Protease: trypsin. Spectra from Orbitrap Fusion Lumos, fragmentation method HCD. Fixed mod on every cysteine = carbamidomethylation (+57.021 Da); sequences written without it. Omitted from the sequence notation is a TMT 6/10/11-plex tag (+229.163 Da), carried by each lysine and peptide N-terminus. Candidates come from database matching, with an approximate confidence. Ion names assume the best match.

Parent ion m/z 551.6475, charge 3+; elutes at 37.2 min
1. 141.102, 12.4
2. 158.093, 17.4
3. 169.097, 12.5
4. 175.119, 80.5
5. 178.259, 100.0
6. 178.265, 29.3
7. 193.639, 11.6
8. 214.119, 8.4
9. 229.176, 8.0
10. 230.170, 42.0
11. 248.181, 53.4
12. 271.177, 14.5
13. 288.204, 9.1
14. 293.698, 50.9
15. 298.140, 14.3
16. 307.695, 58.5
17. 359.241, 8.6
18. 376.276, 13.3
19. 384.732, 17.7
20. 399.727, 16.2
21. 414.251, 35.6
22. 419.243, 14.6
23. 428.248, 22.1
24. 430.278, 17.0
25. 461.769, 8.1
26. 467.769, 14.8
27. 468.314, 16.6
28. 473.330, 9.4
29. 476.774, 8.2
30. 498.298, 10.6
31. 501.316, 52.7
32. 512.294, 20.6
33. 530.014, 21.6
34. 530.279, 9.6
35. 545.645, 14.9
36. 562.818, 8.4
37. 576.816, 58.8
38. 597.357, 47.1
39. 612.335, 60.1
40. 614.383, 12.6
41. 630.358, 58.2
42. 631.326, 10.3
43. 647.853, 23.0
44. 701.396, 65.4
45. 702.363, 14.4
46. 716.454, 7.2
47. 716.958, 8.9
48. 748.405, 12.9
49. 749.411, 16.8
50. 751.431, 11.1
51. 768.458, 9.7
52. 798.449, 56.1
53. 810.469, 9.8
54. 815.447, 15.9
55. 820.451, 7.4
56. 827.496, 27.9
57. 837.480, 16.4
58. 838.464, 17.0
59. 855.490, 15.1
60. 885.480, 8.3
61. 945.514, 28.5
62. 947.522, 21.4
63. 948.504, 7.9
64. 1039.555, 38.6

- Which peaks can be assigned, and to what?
  m/z 175.119: y1
m/z 288.204: y2
m/z 359.241: y3
m/z 430.278: y4
m/z 501.316: y5
m/z 630.358: y6
m/z 701.396: y7
m/z 798.449: y8
m/z 399.727: y8^2
m/z 885.480: y9
m/z 1039.555: y11
m/z 193.639: b1^2
m/z 614.383: b3
m/z 307.695: b3^2
m/z 768.458: b5
m/z 384.732: b5^2
m/z 855.490: b6
m/z 428.248: b6^2
m/z 476.774: b7^2
m/z 512.294: b8^2
m/z 576.816: b9^2
m/z 612.335: b10^2
m/z 647.853: b11^2
m/z 158.093: y1-NH3
m/z 271.177: y2-NH3
m/z 468.314: b2-NH3
m/z 597.357: b3-NH3
m/z 751.431: b5-NH3
m/z 837.480: b6-H2O
m/z 838.464: b6-NH3
m/z 419.243: b6-H2O^2
m/z 467.769: b7-H2O^2
m/z 827.496: a6
m/z 545.645: prec-H2O^3
m/z 141.102: int. PA-CO
m/z 169.097: int. PA
m/z 214.119: int. AAA
m/z 298.140: int. PAE
m/z 230.170: cleaved tag

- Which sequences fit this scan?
  RVEPGSPAEAAALR (99%)

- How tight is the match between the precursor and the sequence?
  -0.1 ppm, based on a calculated m/z of 551.6476.

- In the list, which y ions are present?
  y1, y2, y3, y4, y5, y6, y7, y8, y9 and y11.